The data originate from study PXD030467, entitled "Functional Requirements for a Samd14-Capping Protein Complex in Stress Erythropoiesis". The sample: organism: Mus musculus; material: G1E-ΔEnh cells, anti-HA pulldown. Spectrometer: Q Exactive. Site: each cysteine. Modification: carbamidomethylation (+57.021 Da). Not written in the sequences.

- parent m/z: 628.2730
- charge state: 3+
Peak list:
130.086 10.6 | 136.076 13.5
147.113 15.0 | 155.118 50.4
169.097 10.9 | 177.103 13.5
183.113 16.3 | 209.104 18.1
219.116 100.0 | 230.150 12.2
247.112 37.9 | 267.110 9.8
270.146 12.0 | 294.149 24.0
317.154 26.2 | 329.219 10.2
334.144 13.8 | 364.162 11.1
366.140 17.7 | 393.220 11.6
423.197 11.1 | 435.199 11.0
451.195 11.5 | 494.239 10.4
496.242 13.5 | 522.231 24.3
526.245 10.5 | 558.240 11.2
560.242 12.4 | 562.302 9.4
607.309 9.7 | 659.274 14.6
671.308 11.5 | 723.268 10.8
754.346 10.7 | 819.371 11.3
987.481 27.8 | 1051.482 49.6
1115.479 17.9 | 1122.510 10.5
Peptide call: M[Oxidation]VSPEHAPAEM[Oxidation]YDVM[Oxidation]K
Certainty: 0.99
PTMs: oxidation on M1, oxidation on M11 and oxidation on M15 | Elemental formula: C79H123N19O28S3 | Precursor mass error: +1.3 ppm | Backbone bonds with an ion: 8 of 15 | Neutral mass: 1881.797 Da | Order not shown by the fragments: M1-V2, P4-E5, H6-A7, P8-M11, Y12-D13
Peak identities: y1 +K (147.113); y2 +M[Oxidation] (294.149); y3 +V (393.220); y5 +YD (671.308); y9 (1115.479); y9(2+) (558.240); b2 +M[Oxidation]V (247.112); b3 +S (334.144); b5 +PE (560.242); y1-NH3 (130.086); y2-CH4SO (230.150); y3-CH4SO (329.219); y5-CH4SO (607.309); y6-CH4SO (754.346); y9-CH4SO (1051.482); y9-CH4SO(2+) (526.245); y10-CH4SO (1122.510); b2-CH4SO (183.113); b3-CH4SO (270.146); b5-CH4SO (496.242); a2 (219.116); PEH internal (364.162); PEHA internal (435.199); SPEH internal (451.195); PAEM[Oxidation]YD internal (723.268); Imm-Y (136.076)